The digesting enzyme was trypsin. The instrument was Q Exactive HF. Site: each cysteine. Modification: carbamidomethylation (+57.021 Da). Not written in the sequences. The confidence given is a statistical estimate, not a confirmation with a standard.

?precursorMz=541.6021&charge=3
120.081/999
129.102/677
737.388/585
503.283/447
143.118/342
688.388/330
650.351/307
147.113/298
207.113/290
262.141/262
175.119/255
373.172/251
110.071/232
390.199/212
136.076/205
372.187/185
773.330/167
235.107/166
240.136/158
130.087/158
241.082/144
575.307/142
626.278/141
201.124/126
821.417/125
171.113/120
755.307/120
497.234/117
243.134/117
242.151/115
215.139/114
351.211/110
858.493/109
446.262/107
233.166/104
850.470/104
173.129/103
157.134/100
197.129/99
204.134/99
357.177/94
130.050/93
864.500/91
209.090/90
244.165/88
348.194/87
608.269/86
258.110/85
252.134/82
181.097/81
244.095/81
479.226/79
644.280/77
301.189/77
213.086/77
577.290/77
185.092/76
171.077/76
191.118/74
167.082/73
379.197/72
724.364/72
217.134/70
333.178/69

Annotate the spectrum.
120.081: F immonium | 129.102: y1-H2O | 130.087: y1-NH3 | 147.113: y1 | 173.129: int. LS-CO | 185.092: b3-NH3++ | 201.124: int. LS | 207.113: int. SF-CO | 215.139: int. EL-CO | 235.107: int. SF | 240.136: b2-H2O | 242.151: int. LQ | 243.134: int. EL | 244.095: int. QD | 258.110: int. QE | 262.141: y2 | 348.194: int. LSF | 357.177: int. LQD | 372.187: y3-H2O | 373.172: y3-NH3 | 390.199: y3 | 497.234: b4-H2O | 503.283: y4 | 626.278: b5-H2O | 650.351: y5 | 737.388: y6 | 773.330: b6 | 850.470: y7

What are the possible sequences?
EKQEEELSFLQDK - near certain, 99%